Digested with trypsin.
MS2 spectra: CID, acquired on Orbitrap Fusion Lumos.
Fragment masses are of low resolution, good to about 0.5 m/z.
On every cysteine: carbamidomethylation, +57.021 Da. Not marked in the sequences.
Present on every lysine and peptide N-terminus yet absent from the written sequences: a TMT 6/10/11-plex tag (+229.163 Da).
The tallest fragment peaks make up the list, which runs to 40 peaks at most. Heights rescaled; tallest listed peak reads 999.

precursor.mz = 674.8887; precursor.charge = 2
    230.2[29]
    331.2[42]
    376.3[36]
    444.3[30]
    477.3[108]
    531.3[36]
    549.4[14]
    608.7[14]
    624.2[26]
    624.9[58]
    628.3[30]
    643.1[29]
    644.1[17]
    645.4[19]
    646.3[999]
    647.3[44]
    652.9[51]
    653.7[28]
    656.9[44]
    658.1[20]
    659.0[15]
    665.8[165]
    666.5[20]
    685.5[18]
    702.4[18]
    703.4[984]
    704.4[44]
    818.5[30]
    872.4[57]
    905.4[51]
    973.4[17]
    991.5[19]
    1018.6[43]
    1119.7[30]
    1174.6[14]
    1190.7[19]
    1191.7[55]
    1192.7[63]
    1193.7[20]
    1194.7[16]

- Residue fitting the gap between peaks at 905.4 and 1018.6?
  The step is 113.2; leucine or isoleucine (L/I) has residue mass 113.1 and matches it.

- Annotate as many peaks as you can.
  376.3 (y1 +K); 477.3 (y2 +T); 703.4 (y4 +PE); 818.5 (y5 +D); 905.4 (y6 +S); 1018.6 (y7 +L); 331.2 (b1 +T); 444.3 (b2 +L); 531.3 (b3 +S); 646.3 (b4 +D); 872.4 (b6 +PE); 628.3 (b4-H2O); 665.8 (prec-H2O^2); 647.3 (b4 M+1); 704.4 (y4 M+1)

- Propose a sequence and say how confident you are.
    TLSDPETK (very high)

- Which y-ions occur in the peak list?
  y1, y2, y4, y5, y6 and y7.

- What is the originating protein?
  WD repeat-containing protein 1 (Wdr1, Q5RKI0), residues 560 to 567.